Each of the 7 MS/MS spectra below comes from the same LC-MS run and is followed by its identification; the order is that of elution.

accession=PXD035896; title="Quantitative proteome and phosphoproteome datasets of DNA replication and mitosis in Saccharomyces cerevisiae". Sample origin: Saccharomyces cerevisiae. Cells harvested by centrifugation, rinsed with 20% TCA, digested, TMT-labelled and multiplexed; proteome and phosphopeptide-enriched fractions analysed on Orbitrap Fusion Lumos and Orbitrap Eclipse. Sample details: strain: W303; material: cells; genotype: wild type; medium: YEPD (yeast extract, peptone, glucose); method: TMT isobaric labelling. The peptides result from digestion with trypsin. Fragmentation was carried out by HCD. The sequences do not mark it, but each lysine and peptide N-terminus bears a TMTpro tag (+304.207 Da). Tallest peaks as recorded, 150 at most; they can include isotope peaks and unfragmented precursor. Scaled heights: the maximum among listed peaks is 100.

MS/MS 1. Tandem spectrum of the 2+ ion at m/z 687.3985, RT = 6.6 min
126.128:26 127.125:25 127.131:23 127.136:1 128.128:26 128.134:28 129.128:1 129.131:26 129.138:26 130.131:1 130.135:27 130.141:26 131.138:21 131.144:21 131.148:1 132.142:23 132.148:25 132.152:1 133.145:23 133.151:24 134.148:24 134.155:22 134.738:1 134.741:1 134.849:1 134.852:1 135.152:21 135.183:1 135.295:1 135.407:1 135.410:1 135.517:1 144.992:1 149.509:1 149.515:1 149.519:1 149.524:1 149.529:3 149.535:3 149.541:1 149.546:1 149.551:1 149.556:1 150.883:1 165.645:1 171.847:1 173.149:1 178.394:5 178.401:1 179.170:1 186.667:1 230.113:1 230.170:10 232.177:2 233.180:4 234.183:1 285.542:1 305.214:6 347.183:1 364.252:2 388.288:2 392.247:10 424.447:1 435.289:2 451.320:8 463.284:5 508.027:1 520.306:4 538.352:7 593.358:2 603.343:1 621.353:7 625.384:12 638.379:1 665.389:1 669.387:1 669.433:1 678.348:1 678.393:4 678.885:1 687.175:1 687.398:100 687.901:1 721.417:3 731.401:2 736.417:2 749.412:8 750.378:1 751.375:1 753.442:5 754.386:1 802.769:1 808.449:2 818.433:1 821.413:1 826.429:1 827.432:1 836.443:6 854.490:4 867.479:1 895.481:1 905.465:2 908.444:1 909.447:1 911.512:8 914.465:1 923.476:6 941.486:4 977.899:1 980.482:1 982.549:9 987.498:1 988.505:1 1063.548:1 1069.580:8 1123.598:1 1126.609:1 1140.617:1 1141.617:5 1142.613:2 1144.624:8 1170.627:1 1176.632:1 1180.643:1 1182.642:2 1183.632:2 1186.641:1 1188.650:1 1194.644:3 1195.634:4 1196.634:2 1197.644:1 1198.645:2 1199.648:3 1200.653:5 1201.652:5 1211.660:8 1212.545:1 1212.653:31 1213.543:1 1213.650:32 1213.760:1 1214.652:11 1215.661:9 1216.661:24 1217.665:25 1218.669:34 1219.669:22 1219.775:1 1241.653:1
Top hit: SAGTQSSK
Est. probability: 99%
Matched intensity: 67%; Bond coverage: 7 of 7; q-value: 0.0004; Order not shown by the fragments: none
Annotated peaks: [(126.128, "reporter"), (127.125, "reporter"), (127.131, "reporter"), (127.136, "reporter"), (128.128, "reporter"), (128.134, "reporter"), (129.128, "reporter"), (129.131, "reporter"), (129.138, "reporter"), (130.131, "reporter"), (130.135, "reporter"), (130.141, "reporter"), (131.138, "reporter"), (131.144, "reporter"), (131.148, "reporter"), (132.142, "reporter"), (132.148, "reporter"), (132.152, "reporter"), (133.145, "reporter"), (133.151, "reporter"), (134.148, "reporter"), (134.155, "reporter"), (135.152, "reporter"), (230.113, "AGT internal"), (305.214, "cleaved tag"), (364.252, "a1"), (392.247, "b1"), (435.289, "a2"), (451.320, "y1"), (463.284, "b2"), (520.306, "b3"), (538.352, "y2"), (593.358, "a4"), (603.343, "b4-H2O"), (621.353, "b4"), (625.384, "y3"), (678.393, "precursor-H2O++"), (678.885, "precursor-NH3++"), (687.398, "precursor++"), (687.901, "precursor++ isotope"), (721.417, "a5"), (731.401, "b5-H2O"), (736.417, "y4-NH3"), (749.412, "b5"), (753.442, "y4"), (808.449, "a6"), (818.433, "b6-H2O"), (836.443, "b6"), (854.490, "y5"), (895.481, "a7"), (905.465, "b7-H2O"), (911.512, "y6"), (923.476, "b7"), (982.549, "y7")]

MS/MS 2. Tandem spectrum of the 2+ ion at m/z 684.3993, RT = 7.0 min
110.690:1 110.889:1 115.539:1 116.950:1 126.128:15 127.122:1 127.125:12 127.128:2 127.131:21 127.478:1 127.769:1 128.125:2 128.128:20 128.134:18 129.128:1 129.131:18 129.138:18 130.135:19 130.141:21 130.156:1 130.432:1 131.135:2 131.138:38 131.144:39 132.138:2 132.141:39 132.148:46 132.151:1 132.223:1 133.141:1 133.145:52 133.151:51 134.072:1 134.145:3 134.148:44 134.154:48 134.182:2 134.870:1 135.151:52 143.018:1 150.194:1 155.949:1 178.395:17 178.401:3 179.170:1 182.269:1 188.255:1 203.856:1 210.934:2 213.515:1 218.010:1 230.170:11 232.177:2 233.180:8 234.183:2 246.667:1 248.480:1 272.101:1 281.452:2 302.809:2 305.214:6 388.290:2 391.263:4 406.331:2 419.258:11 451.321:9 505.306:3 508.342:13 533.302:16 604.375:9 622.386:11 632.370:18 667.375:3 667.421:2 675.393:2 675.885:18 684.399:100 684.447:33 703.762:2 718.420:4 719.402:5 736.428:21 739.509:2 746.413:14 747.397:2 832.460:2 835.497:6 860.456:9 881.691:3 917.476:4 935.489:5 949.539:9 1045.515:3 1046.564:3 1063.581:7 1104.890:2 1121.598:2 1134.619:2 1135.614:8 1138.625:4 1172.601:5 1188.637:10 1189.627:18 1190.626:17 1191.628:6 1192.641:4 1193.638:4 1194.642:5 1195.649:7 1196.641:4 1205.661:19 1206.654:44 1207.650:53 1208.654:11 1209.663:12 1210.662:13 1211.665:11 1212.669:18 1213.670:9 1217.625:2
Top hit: NNVNNGK
Est. probability: 99%
Matched intensity: 67%; Bond coverage: 6 of 6; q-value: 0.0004; Order not shown by the fragments: none
Annotated peaks: [(126.128, "reporter"), (127.122, "reporter"), (127.125, "reporter"), (127.128, "reporter"), (127.131, "reporter"), (128.125, "reporter"), (128.128, "reporter"), (128.134, "reporter"), (129.128, "reporter"), (129.131, "reporter"), (129.138, "reporter"), (130.135, "reporter"), (130.141, "reporter"), (131.135, "reporter"), (131.138, "reporter"), (131.144, "reporter"), (132.138, "reporter"), (132.141, "reporter"), (132.148, "reporter"), (132.151, "reporter"), (133.141, "reporter"), (133.145, "reporter"), (133.151, "reporter"), (134.145, "reporter"), (134.148, "reporter"), (134.154, "reporter"), (135.151, "reporter"), (305.214, "cleaved tag"), (391.263, "a1"), (419.258, "b1"), (451.321, "y1"), (505.306, "a2"), (508.342, "y2"), (533.302, "b2"), (604.375, "a3"), (622.386, "y3"), (632.370, "b3"), (675.393, "precursor-H2O++"), (675.885, "precursor-NH3++"), (684.399, "precursor++"), (718.420, "y4-H2O"), (719.402, "y4-NH3"), (736.428, "y4"), (746.413, "b4"), (832.460, "a5"), (835.497, "y5"), (860.456, "b5"), (917.476, "b6"), (949.539, "y6")]

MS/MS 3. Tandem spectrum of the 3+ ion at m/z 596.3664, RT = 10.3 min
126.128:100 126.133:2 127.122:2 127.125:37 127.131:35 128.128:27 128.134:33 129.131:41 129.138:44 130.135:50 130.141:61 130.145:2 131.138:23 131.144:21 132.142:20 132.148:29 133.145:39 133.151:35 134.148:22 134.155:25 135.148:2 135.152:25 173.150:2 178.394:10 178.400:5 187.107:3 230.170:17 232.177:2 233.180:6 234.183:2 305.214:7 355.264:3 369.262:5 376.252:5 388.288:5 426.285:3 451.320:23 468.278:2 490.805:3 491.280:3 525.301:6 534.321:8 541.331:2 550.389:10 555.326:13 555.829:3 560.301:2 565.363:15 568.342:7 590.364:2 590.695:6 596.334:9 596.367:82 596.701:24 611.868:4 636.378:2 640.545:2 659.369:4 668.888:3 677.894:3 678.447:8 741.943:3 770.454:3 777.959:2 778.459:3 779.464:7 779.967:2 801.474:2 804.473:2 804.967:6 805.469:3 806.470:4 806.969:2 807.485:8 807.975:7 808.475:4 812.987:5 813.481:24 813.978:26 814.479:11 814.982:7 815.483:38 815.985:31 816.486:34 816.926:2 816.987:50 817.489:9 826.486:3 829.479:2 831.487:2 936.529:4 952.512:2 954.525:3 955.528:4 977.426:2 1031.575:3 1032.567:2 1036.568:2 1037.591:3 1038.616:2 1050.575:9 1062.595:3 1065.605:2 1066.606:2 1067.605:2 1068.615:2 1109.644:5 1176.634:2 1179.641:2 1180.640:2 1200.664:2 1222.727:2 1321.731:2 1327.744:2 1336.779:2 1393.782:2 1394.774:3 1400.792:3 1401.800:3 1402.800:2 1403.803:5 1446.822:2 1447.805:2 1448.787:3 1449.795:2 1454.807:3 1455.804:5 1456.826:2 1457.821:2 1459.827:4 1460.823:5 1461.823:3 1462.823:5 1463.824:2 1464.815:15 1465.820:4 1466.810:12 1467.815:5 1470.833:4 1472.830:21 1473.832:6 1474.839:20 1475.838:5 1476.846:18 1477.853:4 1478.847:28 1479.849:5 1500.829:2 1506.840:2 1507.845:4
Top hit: KNEEINK
Est. probability: 99%
Matched intensity: 58%; Bond coverage: 6 of 6; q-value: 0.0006; Order not shown by the fragments: none
Annotated peaks: [(126.128, "reporter"), (126.133, "reporter"), (127.122, "reporter"), (127.125, "reporter"), (127.131, "reporter"), (128.128, "reporter"), (128.134, "reporter"), (129.131, "reporter"), (129.138, "reporter"), (130.135, "reporter"), (130.141, "reporter"), (130.145, "reporter"), (131.138, "reporter"), (131.144, "reporter"), (132.142, "reporter"), (132.148, "reporter"), (133.145, "reporter"), (133.151, "reporter"), (134.148, "reporter"), (134.155, "reporter"), (135.148, "reporter"), (135.152, "reporter"), (305.214, "cleaved tag"), (369.262, "b1++"), (426.285, "b2++"), (451.320, "y1"), (490.805, "b3++"), (555.326, "b4++"), (555.829, "b4++ isotope"), (565.363, "y2"), (590.364, "precursor-H2O+++"), (590.695, "precursor-NH3+++"), (596.367, "precursor+++"), (596.701, "precursor+++ isotope"), (611.868, "b5++"), (668.888, "b6++"), (678.447, "y3"), (807.485, "y4"), (936.529, "y5"), (1050.575, "y6"), (1109.644, "b4"), (1222.727, "b5"), (1336.779, "b6")]

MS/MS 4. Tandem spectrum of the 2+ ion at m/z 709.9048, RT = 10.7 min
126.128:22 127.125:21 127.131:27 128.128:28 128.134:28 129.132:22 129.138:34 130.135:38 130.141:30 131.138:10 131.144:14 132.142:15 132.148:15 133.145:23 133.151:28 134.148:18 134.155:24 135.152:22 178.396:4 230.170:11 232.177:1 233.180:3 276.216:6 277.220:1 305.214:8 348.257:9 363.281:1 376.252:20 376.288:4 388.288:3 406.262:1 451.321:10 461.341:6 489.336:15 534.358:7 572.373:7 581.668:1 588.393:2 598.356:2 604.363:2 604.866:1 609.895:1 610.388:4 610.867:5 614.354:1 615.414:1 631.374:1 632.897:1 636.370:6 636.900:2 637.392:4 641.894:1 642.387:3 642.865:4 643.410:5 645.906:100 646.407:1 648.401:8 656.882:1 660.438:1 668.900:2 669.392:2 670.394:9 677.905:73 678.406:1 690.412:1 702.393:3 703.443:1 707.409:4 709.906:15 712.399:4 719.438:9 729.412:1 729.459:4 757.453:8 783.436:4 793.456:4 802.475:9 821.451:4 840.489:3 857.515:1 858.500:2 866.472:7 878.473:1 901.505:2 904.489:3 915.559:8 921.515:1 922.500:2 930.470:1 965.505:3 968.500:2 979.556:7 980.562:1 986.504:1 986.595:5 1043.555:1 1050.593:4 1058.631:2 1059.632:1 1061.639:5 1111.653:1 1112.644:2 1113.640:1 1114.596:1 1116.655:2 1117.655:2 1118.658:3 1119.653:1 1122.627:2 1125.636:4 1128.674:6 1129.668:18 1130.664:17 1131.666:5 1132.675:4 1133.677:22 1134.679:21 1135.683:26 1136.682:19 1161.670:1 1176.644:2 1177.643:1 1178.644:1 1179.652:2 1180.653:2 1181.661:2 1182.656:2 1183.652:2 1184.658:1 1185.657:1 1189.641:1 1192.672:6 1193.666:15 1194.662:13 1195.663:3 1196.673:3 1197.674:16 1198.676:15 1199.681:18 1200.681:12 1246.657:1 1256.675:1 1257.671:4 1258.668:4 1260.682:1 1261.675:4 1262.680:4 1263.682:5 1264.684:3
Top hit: ALM(ox)ANM(ox)K
Est. probability: 90%
Matched intensity: 55%; Bond coverage: 6 of 6; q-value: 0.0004; Order not shown by the fragments: none
Annotated peaks: [(126.128, "reporter"), (127.125, "reporter"), (127.131, "reporter"), (128.128, "reporter"), (128.134, "reporter"), (129.132, "reporter"), (129.138, "reporter"), (130.135, "reporter"), (130.141, "reporter"), (131.138, "reporter"), (131.144, "reporter"), (132.142, "reporter"), (132.148, "reporter"), (133.145, "reporter"), (133.151, "reporter"), (134.148, "reporter"), (134.155, "reporter"), (135.152, "reporter"), (305.214, "cleaved tag"), (348.257, "a1"), (376.252, "b1"), (451.321, "y1"), (461.341, "a2"), (489.336, "b2"), (534.358, "y2-CH4SO"), (572.373, "b3-CH4SO"), (598.356, "y2"), (636.370, "b3"), (643.410, "b4-CH4SO"), (648.401, "y3-CH4SO"), (677.905, "precursor-CH4SO++"), (678.406, "precursor-CH4SO++ isotope"), (707.409, "b4"), (709.906, "precursor++"), (712.399, "y3"), (719.438, "y4-CH4SO"), (757.453, "b5-CH4SO"), (783.436, "y4"), (793.456, "a5"), (821.451, "b5"), (866.472, "y5-CH4SO"), (904.489, "b6-CH4SO"), (930.470, "y5"), (979.556, "y6-CH4SO"), (980.562, "y6-CH4SO isotope"), (1043.555, "y6")]

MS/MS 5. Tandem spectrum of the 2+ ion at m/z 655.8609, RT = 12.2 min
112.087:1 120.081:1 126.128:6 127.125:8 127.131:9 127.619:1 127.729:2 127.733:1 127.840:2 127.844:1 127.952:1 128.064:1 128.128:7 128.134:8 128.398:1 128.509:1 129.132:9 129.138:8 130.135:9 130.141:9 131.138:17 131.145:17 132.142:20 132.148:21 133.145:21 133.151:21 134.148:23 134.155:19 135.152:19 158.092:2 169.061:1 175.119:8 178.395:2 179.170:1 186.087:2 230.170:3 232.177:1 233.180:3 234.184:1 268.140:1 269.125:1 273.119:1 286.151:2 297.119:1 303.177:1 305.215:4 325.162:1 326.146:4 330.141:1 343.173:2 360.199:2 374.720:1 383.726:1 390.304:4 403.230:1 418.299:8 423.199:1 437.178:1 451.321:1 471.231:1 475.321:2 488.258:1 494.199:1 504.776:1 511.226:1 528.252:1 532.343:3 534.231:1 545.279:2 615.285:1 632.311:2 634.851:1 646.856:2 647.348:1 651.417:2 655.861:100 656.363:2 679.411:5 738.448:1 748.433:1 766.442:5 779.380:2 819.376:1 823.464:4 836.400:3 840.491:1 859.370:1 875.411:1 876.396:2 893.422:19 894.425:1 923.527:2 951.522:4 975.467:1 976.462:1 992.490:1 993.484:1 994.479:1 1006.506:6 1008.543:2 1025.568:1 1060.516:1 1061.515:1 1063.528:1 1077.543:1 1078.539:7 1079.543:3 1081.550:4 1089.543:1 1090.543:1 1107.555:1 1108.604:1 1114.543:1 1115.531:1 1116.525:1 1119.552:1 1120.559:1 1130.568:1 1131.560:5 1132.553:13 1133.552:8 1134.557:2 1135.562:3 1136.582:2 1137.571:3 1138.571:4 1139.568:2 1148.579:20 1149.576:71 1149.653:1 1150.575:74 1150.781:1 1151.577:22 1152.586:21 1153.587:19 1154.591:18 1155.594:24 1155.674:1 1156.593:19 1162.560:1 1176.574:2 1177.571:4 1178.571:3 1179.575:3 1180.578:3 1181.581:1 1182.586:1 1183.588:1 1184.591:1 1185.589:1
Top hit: LGGFSGQGQR
Est. probability: 99%
Matched intensity: 52%; Bond coverage: 9 of 9; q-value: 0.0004; Order not shown by the fragments: none
Annotated peaks: [(112.087, "imm. R-NH3"), (120.081, "imm. F"), (126.128, "reporter"), (127.125, "reporter"), (127.131, "reporter"), (128.128, "reporter"), (128.134, "reporter"), (129.132, "reporter"), (129.138, "reporter"), (130.135, "reporter"), (130.141, "reporter"), (131.138, "reporter"), (131.145, "reporter"), (132.142, "reporter"), (132.148, "reporter"), (133.145, "reporter"), (133.151, "reporter"), (134.148, "reporter"), (134.155, "reporter"), (135.152, "reporter"), (158.092, "y1-NH3"), (175.119, "y1"), (273.119, "SGQ internal"), (286.151, "y2-NH3"), (303.177, "y2"), (305.215, "cleaved tag"), (330.141, "SGQG internal"), (343.173, "y3-NH3"), (360.199, "y3"), (390.304, "a1"), (418.299, "b1"), (471.231, "y4-NH3"), (475.321, "b2"), (488.258, "y4"), (528.252, "y5-NH3"), (532.343, "b3"), (545.279, "y5"), (615.285, "y6-NH3"), (632.311, "y6"), (646.856, "precursor-H2O++"), (647.348, "precursor-NH3++"), (651.417, "a4"), (655.861, "precursor++"), (656.363, "precursor++ isotope"), (679.411, "b4"), (738.448, "a5"), (748.433, "b5-H2O"), (766.442, "b5"), (779.380, "y7"), (819.376, "y8-NH3"), (823.464, "b6"), (836.400, "y8"), (875.411, "y9-H2O"), (876.396, "y9-NH3"), (893.422, "y9"), (894.425, "y9 isotope"), (923.527, "a7"), (951.522, "b7"), (1008.543, "b8")]

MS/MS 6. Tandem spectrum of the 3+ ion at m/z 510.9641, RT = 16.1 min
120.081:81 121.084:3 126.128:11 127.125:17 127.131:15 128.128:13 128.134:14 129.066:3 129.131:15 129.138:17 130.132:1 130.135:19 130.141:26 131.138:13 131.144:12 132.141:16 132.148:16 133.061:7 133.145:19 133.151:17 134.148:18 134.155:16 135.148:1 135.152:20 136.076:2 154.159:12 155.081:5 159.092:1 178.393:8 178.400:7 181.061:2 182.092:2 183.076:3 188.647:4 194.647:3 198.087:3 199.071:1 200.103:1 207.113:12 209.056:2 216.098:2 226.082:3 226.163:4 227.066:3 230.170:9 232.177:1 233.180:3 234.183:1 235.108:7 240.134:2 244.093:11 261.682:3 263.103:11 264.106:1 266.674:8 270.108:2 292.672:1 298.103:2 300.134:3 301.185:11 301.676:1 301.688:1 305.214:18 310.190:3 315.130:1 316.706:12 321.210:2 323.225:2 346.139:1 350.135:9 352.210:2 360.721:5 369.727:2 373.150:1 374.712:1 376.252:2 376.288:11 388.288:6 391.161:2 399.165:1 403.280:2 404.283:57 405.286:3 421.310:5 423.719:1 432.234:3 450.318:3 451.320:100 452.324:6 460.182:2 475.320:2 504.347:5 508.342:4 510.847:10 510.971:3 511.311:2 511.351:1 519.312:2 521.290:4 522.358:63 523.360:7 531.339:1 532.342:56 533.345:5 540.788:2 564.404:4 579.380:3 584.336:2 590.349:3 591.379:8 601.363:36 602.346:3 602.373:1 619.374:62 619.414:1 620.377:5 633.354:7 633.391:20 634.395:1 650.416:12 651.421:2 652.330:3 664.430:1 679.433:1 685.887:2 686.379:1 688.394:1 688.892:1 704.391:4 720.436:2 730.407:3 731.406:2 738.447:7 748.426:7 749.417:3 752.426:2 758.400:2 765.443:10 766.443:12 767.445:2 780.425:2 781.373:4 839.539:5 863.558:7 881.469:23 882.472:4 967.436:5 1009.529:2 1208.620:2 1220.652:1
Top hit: VQSFDQAK
Est. probability: 99%
Matched intensity: 78%; Bond coverage: 7 of 7; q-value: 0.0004; Order not shown by the fragments: none
Annotated peaks: [(120.081, "imm. F"), (121.084, "imm. F isotope"), (126.128, "reporter"), (127.125, "reporter"), (127.131, "reporter"), (128.128, "reporter"), (128.134, "reporter"), (129.131, "reporter"), (129.138, "reporter"), (130.132, "reporter"), (130.135, "reporter"), (130.141, "reporter"), (131.138, "reporter"), (131.144, "reporter"), (132.141, "reporter"), (132.148, "reporter"), (133.145, "reporter"), (133.151, "reporter"), (134.148, "reporter"), (134.155, "reporter"), (135.148, "reporter"), (135.152, "reporter"), (198.087, "QS-H2O internal"), (200.103, "QA internal"), (207.113, "SF-CO internal"), (216.098, "QS internal"), (226.163, "y1++"), (235.108, "SF internal"), (244.093, "DQ internal"), (261.682, "y2++"), (263.103, "FD internal"), (264.106, "FD internal isotope"), (305.214, "cleaved tag"), (315.130, "DQA internal"), (350.135, "SFD internal"), (374.712, "y4-NH3++"), (376.288, "a1"), (391.161, "FDQ internal"), (404.283, "b1"), (405.286, "b1 isotope"), (451.320, "y1"), (452.324, "y1 isotope"), (504.347, "a2"), (522.358, "y2"), (523.360, "y2 isotope"), (532.342, "b2"), (533.345, "b2 isotope"), (591.379, "a3"), (601.363, "b3-H2O"), (602.346, "b3-NH3"), (619.374, "b3"), (620.377, "b3 isotope"), (633.391, "y3-NH3"), (634.395, "y3-NH3 isotope"), (650.416, "y3"), (651.421, "y3 isotope"), (738.447, "a4"), (748.426, "b4-H2O"), (749.417, "b4-NH3"), (765.443, "y4"), (766.443, "b4"), (767.445, "b4 isotope"), (881.469, "b5"), (882.472, "b5 isotope"), (1009.529, "b6")]

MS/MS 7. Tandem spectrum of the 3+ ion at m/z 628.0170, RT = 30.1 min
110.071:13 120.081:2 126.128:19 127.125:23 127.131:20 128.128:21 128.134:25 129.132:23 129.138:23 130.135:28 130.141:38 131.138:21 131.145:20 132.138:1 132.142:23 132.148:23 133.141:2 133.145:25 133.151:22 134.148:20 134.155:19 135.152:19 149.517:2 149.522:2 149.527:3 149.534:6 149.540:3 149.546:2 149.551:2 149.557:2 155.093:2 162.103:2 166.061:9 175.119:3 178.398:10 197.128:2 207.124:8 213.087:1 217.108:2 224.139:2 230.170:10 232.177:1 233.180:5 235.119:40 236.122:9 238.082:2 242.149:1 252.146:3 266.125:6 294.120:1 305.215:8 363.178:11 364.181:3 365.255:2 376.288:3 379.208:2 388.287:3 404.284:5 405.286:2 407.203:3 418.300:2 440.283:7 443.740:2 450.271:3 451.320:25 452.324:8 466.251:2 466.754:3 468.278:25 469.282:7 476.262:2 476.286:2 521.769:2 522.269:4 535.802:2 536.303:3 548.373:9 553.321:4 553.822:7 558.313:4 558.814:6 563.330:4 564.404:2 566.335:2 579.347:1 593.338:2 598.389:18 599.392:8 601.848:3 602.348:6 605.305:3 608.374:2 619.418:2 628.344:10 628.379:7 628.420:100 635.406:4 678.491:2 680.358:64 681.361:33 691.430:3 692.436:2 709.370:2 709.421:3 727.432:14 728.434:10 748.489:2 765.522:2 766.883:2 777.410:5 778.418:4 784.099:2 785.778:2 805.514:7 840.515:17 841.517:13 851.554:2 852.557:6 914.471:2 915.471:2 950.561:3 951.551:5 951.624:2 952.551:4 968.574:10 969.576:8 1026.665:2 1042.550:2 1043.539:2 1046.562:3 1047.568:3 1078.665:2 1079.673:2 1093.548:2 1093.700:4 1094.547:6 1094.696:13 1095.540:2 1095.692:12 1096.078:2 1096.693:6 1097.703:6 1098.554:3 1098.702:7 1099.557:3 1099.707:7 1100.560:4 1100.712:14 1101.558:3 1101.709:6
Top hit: YPDPHQLEFK
Est. probability: 99%
Matched intensity: 66%; Bond coverage: 8 of 9; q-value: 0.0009; Order not shown by the fragments: P2-D3
Annotated peaks: [(110.071, "imm. H"), (120.081, "imm. F"), (126.128, "reporter"), (127.125, "reporter"), (127.131, "reporter"), (128.128, "reporter"), (128.134, "reporter"), (129.132, "reporter"), (129.138, "reporter"), (130.135, "reporter"), (130.141, "reporter"), (131.138, "reporter"), (131.145, "reporter"), (132.138, "reporter"), (132.142, "reporter"), (132.148, "reporter"), (133.141, "reporter"), (133.145, "reporter"), (133.151, "reporter"), (134.148, "reporter"), (134.155, "reporter"), (135.152, "reporter"), (207.124, "PH-CO internal"), (213.087, "PD internal"), (235.119, "PH internal"), (236.122, "PH internal isotope"), (242.149, "QL internal"), (266.125, "HQ internal"), (305.215, "cleaved tag"), (363.178, "PHQ internal"), (364.181, "PHQ internal isotope"), (379.208, "HQL internal"), (440.283, "a1"), (451.320, "y1"), (452.324, "y1 isotope"), (468.278, "b1"), (469.282, "b1 isotope"), (476.262, "PHQL internal"), (521.769, "b6++"), (553.321, "y6++"), (593.338, "y7-NH3++"), (598.389, "y2"), (599.392, "y2 isotope"), (601.848, "y7++"), (605.305, "PHQLE internal"), (680.358, "b3"), (681.361, "b3 isotope"), (709.421, "y3-H2O"), (727.432, "y3"), (728.434, "y3 isotope"), (777.410, "b4"), (778.418, "b4 isotope"), (840.515, "y4"), (841.517, "y4 isotope"), (914.471, "b5"), (950.561, "y5-H2O"), (951.551, "y5-NH3"), (952.551, "y5-NH3 isotope"), (968.574, "y5"), (969.576, "y5 isotope")]